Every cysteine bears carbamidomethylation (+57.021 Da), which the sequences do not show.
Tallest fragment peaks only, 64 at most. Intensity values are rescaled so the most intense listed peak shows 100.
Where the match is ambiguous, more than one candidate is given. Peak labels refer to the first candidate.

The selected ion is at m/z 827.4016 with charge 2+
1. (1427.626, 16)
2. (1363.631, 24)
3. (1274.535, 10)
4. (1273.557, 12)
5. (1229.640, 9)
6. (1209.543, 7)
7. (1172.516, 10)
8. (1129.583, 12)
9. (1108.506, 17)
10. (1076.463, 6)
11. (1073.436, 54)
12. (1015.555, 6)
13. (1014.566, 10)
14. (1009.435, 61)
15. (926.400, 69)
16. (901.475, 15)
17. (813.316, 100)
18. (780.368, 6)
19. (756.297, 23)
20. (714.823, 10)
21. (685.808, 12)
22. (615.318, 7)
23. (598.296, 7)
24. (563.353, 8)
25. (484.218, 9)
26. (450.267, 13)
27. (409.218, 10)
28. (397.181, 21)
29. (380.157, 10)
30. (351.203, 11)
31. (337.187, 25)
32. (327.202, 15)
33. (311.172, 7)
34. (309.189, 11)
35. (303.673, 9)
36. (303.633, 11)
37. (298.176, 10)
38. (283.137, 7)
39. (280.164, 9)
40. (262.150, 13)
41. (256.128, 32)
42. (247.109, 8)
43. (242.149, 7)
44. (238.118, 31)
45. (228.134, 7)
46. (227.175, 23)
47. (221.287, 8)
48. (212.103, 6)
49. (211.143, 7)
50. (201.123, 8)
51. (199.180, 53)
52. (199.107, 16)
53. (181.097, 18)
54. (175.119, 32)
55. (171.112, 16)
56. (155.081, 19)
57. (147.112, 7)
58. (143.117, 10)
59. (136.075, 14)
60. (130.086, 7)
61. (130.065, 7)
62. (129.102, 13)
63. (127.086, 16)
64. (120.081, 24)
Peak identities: -
Best hit: unknown
Precursor neutral mass: 1652.789 Da

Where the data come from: Organisms in this study: Caenorhabditis elegans and Homo sapiens. Digest: trypsin. Mass spectrometer Q Exactive HF, fragmentation HCD.